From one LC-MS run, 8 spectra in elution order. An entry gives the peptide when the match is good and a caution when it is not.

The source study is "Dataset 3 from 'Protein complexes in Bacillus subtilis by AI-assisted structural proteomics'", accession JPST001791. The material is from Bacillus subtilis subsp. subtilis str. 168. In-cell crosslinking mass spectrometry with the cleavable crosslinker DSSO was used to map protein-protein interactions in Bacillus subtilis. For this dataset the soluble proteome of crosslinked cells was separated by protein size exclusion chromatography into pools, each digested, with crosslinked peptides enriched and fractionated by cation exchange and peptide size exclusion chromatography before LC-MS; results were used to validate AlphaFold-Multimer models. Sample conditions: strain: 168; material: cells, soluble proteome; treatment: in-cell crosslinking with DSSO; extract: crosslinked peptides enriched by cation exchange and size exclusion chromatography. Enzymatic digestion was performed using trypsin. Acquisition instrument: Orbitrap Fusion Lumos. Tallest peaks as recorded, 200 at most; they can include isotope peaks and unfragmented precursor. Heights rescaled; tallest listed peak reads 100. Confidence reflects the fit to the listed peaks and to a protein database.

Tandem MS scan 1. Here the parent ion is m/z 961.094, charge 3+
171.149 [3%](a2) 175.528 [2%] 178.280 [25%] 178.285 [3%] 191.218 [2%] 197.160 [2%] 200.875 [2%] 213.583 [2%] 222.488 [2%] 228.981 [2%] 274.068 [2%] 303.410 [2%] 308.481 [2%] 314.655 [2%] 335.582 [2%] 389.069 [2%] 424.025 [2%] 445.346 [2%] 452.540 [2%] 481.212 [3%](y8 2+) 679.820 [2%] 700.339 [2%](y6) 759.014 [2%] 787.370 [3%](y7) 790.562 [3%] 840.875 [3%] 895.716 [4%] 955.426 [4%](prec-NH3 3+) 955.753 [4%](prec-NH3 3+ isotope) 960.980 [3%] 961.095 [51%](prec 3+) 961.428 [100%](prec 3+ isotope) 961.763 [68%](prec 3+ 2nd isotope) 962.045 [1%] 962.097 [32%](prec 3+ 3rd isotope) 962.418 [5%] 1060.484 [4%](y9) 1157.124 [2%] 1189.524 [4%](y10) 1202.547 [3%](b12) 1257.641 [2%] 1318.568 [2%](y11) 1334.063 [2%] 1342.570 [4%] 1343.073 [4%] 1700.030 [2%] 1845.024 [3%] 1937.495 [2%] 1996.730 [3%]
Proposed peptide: VVSGYTGGHTENPTYEEVC[+71.0371]SETTGHR - very likely, 90%

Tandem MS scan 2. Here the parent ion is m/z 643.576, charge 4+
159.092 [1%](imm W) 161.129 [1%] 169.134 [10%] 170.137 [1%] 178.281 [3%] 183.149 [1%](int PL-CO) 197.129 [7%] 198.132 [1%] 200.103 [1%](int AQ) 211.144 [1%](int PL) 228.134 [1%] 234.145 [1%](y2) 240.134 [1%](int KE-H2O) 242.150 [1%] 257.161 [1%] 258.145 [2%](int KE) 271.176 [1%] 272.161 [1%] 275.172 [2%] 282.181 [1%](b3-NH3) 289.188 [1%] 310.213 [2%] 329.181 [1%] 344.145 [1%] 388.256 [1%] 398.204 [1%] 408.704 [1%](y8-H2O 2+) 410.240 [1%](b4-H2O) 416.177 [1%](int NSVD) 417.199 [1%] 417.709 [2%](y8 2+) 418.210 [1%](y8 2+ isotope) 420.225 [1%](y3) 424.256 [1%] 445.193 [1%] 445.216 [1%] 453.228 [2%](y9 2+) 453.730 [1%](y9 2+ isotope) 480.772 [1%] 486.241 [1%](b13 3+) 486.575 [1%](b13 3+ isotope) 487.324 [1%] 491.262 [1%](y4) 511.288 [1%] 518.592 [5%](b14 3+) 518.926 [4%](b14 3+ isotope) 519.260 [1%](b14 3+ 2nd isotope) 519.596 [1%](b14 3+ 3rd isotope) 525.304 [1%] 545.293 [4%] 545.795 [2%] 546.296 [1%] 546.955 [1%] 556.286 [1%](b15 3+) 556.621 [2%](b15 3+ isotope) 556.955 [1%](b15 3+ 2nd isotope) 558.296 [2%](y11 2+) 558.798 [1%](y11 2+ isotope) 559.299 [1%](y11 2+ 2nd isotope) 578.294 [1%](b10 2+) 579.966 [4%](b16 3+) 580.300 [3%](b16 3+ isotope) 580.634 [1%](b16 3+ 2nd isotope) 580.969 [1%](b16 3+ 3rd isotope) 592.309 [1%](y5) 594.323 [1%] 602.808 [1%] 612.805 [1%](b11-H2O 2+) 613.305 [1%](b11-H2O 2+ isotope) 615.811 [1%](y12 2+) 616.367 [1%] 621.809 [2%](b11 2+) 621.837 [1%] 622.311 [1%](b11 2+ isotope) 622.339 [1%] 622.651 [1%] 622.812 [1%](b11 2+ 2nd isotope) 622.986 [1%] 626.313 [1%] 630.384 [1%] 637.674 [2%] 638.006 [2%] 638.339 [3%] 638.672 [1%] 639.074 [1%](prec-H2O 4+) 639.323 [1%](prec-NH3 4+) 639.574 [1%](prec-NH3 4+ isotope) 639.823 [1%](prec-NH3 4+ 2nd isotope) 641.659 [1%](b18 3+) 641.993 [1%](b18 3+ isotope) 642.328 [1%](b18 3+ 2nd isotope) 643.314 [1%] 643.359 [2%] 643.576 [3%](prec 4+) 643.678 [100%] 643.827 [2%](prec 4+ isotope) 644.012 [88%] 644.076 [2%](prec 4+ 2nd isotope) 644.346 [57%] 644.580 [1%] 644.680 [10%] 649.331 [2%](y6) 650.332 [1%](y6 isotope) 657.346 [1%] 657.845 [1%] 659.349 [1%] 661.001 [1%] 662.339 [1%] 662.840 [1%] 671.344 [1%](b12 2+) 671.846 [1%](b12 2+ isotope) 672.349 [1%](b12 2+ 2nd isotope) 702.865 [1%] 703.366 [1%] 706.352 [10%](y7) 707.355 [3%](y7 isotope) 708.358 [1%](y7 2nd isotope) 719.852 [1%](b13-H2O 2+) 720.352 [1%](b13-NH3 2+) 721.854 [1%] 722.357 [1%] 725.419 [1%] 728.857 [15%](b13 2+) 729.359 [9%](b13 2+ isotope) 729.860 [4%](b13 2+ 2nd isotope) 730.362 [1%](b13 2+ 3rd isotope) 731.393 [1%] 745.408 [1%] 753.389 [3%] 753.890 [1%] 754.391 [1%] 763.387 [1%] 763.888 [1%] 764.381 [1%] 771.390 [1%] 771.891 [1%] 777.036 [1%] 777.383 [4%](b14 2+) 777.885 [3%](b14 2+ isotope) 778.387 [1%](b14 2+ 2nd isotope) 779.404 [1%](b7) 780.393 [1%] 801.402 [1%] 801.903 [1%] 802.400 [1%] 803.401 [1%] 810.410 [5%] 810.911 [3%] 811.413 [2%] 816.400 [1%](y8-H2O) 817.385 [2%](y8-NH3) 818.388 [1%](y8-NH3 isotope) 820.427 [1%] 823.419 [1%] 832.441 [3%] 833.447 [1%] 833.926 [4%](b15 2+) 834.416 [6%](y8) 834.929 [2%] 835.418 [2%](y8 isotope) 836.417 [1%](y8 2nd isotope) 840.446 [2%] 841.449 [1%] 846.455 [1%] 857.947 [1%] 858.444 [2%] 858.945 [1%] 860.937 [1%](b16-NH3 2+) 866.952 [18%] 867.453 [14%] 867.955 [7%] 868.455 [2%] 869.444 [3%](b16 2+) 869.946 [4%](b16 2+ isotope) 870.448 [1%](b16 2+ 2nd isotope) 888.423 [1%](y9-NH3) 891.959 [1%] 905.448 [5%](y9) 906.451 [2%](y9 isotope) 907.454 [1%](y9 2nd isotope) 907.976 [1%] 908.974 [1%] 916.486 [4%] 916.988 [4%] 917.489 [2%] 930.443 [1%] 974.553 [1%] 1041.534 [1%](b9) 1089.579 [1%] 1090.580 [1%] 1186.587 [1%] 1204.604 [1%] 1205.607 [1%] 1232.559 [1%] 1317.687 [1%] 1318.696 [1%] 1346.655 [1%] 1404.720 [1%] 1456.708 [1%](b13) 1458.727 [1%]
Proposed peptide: AVKEDHVYVNSVDPLAQGGTAWSK - near certain, 99%

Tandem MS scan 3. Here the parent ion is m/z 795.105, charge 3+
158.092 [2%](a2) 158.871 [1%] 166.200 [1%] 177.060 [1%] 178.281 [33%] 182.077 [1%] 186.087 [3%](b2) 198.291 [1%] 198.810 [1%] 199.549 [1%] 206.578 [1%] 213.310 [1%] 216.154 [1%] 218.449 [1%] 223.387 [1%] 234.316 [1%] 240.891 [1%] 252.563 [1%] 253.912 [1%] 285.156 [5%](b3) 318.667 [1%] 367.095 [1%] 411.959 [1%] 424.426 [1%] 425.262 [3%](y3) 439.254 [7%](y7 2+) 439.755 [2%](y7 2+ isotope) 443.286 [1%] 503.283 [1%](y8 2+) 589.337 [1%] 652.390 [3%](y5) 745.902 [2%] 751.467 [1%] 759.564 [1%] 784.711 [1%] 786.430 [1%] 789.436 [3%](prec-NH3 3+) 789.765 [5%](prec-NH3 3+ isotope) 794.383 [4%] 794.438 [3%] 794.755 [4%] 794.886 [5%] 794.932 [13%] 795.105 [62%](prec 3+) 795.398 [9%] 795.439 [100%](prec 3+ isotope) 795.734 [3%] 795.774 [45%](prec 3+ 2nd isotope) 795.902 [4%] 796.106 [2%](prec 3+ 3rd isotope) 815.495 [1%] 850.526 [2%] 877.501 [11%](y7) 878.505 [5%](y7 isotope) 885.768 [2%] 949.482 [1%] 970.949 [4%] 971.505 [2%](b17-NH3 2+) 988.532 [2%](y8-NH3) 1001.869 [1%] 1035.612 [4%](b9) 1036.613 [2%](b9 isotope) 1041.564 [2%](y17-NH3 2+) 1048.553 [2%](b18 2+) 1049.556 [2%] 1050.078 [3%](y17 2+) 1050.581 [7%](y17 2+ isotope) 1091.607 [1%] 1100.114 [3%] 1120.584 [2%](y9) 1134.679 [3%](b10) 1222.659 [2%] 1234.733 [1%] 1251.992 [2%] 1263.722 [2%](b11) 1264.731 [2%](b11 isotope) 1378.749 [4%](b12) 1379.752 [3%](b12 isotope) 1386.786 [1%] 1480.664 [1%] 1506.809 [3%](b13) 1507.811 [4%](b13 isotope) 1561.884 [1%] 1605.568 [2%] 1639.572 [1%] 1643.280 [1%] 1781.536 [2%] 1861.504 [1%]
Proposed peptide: NAVWVRPIVVEDQPQQVHIR - near certain, 99%

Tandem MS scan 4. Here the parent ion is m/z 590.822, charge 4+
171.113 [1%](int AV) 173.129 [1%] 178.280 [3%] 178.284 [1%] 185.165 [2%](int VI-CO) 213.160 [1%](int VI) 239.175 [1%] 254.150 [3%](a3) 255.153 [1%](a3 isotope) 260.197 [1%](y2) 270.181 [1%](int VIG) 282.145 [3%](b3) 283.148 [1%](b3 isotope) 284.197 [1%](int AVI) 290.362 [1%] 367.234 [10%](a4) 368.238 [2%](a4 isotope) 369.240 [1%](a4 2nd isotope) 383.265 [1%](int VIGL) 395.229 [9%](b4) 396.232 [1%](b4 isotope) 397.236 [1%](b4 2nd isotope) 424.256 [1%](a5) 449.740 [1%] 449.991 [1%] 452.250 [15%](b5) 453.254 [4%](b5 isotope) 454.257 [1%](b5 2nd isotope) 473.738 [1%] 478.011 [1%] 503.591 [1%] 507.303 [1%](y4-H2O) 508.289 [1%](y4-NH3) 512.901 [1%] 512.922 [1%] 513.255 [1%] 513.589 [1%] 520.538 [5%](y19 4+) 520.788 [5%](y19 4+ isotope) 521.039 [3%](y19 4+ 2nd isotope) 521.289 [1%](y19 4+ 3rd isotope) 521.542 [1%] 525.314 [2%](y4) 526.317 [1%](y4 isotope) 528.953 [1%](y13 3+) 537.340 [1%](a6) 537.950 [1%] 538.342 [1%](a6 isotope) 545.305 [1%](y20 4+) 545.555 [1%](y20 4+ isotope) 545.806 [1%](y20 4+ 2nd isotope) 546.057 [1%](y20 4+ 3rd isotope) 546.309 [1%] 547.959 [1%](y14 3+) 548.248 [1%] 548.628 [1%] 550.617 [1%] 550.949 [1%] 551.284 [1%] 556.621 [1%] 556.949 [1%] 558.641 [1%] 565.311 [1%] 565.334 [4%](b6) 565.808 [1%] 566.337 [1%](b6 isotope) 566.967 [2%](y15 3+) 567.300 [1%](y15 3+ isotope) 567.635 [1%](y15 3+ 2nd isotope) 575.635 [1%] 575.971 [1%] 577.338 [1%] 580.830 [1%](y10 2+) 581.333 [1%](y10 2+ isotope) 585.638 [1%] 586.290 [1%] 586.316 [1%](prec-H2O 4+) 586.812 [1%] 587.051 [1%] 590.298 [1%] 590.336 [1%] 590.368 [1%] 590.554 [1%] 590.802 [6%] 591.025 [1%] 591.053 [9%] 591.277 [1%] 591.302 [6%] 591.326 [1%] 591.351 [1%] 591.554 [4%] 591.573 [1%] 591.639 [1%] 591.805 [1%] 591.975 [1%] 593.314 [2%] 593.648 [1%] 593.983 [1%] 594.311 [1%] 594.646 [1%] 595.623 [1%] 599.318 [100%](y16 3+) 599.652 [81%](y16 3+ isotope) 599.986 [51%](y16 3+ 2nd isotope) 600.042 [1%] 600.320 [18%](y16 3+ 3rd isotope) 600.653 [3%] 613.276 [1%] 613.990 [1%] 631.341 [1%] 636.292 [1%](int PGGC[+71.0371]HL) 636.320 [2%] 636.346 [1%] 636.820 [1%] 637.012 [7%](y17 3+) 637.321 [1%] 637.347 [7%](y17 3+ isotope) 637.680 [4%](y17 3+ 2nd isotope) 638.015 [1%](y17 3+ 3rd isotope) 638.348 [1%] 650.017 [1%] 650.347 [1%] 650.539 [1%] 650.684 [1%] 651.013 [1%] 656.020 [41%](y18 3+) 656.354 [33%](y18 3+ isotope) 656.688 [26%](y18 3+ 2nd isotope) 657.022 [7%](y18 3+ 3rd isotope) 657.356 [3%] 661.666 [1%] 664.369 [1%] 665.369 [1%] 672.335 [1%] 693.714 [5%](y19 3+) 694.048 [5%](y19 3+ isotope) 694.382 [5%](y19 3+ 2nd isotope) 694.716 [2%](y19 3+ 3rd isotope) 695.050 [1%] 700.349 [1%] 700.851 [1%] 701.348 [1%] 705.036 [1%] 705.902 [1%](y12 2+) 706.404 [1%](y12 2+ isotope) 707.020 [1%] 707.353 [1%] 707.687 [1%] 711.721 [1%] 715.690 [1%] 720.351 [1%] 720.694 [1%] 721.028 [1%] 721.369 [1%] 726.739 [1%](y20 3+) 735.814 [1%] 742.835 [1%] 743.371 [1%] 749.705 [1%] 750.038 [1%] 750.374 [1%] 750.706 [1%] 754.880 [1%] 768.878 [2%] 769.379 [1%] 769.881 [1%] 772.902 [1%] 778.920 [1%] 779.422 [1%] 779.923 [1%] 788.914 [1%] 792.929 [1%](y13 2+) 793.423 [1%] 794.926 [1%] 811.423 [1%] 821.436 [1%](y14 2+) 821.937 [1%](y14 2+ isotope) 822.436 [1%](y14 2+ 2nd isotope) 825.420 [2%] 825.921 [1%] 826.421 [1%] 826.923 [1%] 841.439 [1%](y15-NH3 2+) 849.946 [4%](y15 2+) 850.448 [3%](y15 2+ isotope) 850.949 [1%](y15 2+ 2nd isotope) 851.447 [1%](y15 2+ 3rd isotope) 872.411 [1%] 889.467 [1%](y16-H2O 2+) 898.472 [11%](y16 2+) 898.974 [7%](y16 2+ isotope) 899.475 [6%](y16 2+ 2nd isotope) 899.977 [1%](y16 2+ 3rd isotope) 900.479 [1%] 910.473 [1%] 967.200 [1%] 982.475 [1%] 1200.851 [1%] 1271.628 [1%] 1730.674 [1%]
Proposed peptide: [-17.0265]-QAVIGLPGGC[+71.0371]HLGPRPIDQHIK - very likely, 90%

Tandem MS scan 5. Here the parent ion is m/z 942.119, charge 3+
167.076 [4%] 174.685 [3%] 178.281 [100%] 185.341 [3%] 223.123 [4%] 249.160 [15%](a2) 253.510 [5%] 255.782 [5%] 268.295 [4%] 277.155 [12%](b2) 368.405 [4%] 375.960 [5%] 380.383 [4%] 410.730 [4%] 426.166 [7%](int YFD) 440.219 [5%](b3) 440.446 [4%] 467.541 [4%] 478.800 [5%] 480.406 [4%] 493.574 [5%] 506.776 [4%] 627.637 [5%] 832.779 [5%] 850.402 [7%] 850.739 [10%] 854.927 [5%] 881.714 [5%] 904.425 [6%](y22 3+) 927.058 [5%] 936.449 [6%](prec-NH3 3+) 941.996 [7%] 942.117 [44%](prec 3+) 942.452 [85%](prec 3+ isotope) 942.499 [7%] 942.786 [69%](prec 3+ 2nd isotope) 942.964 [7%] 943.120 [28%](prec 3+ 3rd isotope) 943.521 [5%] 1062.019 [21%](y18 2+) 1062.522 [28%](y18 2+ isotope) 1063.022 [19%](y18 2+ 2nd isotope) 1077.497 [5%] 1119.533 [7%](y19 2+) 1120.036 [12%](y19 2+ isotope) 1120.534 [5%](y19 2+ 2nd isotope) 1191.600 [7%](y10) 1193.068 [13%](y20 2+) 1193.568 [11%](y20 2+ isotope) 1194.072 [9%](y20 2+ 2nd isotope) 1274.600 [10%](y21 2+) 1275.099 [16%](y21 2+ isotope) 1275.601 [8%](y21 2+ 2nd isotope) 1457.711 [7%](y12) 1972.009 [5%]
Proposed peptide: IYYFDPNGFHIEHDSC[+71.0371]VIVETVR - very likely, 90%

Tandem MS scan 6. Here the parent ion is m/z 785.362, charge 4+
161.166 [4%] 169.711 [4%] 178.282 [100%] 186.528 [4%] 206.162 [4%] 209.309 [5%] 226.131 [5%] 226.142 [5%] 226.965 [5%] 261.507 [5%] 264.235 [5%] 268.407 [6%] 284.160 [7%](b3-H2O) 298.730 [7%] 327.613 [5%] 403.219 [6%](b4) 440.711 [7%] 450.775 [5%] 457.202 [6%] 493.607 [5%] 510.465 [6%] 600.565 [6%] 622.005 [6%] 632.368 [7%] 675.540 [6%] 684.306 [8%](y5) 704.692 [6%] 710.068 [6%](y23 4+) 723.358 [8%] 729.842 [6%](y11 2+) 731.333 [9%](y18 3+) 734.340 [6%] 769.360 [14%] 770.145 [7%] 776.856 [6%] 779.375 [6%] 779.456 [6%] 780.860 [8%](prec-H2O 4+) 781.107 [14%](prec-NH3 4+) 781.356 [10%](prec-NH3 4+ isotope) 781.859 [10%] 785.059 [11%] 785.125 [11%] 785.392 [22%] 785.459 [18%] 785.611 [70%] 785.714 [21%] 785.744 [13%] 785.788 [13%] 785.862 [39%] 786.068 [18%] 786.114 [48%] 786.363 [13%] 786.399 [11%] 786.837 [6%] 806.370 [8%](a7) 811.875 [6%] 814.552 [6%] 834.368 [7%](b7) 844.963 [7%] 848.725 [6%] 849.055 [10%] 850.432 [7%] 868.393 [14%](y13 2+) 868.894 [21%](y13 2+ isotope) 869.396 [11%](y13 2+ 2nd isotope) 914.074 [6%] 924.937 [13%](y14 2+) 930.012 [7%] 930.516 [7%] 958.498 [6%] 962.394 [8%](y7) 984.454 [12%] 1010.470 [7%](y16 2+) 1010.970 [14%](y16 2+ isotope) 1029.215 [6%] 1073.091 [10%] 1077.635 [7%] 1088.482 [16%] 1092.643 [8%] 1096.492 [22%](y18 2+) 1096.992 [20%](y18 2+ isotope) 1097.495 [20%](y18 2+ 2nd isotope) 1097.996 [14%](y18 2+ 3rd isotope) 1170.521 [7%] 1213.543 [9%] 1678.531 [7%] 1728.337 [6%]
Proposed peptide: STLTC[+71.0371]QEIGDGNLNYVFHIYDQEHDR - very likely, 90%

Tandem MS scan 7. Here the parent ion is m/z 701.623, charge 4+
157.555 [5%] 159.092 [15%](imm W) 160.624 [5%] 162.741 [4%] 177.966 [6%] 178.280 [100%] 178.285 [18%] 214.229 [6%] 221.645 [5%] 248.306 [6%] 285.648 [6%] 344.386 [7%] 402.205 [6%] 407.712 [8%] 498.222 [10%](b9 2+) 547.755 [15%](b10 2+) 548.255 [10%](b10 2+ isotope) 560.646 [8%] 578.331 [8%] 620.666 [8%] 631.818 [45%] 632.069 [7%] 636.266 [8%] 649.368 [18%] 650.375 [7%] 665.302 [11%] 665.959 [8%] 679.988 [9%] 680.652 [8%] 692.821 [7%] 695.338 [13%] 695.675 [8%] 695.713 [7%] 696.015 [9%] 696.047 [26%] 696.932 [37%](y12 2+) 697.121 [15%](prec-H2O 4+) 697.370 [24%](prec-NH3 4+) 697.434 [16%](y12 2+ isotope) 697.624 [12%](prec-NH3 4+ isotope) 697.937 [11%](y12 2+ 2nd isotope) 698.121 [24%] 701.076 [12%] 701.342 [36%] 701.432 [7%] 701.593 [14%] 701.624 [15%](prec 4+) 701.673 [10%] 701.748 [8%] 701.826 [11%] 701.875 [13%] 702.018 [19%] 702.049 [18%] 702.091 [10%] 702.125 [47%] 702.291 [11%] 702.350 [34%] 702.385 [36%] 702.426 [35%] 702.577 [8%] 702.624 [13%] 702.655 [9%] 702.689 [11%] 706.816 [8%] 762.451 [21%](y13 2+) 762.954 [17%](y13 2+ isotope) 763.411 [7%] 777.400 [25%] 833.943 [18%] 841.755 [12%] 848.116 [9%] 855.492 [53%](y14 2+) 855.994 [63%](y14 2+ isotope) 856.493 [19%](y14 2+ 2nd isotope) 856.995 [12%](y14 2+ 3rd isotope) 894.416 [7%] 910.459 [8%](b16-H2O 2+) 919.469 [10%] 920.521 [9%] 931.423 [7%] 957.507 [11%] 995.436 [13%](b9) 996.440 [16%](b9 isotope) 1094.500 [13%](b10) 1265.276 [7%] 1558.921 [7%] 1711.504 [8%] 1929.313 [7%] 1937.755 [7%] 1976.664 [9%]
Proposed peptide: VWHSQEGNGVWMSLILRPDIPLQK - toss-up, 60%

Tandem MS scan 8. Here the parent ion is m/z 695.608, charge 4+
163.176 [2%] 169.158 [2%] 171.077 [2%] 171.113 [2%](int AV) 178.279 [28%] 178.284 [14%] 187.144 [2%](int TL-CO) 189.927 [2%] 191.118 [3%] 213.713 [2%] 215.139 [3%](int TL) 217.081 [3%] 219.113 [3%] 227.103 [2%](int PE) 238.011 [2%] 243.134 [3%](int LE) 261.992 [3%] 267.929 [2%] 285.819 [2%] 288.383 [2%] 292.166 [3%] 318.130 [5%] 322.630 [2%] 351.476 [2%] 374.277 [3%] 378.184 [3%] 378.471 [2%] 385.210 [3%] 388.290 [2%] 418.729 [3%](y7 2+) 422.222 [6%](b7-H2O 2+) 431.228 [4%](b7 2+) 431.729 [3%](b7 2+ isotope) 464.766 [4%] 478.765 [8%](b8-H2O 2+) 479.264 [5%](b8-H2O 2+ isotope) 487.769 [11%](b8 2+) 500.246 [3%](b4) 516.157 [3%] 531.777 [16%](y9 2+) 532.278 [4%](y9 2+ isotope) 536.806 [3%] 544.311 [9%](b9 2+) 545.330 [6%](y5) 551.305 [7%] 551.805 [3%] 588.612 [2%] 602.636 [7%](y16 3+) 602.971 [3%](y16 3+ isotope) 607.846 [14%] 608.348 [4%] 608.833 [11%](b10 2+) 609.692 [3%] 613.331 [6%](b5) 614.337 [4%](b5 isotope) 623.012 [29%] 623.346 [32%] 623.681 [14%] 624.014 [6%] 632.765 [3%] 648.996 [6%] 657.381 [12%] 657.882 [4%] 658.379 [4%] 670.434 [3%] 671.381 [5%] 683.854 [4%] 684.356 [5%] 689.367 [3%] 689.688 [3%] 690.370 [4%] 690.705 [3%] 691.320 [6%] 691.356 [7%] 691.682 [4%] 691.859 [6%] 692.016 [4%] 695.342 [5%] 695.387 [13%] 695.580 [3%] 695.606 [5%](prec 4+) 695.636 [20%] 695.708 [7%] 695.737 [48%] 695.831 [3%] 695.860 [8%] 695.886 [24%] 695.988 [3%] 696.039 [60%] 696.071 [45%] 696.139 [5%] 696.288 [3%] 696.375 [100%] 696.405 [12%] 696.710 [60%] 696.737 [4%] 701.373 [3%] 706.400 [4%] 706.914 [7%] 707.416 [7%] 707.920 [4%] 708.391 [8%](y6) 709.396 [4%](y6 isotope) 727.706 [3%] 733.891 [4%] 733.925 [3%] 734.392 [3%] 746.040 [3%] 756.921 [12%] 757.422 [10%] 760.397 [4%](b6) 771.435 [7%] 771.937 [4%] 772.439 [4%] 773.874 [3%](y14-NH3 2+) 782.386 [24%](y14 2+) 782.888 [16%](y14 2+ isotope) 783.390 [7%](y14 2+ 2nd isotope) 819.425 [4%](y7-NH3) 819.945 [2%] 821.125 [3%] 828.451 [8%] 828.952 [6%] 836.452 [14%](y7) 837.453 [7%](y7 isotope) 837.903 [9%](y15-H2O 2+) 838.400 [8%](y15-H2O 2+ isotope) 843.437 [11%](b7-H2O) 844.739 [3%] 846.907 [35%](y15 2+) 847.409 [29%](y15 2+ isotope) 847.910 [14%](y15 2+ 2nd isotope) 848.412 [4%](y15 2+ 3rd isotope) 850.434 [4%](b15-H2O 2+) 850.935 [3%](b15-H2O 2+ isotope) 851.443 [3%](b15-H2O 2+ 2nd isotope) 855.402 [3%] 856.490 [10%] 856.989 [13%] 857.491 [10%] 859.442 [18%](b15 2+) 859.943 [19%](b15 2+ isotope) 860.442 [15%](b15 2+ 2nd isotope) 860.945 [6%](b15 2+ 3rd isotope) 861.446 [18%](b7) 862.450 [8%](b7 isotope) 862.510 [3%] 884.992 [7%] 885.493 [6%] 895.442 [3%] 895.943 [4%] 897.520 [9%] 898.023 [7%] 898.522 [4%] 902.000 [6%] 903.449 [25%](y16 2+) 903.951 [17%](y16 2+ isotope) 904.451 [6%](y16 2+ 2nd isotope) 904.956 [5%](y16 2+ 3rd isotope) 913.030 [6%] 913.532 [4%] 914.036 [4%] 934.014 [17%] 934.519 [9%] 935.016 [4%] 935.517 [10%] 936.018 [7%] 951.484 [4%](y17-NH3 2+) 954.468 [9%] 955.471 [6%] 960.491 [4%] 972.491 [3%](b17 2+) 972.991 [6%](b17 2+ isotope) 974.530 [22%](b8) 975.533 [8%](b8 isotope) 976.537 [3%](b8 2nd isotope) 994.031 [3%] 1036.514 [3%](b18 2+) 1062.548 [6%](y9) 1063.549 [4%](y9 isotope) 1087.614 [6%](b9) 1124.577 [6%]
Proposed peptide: IRDDLFTLLEGDKSNPEQYLDAVK - very likely, 90%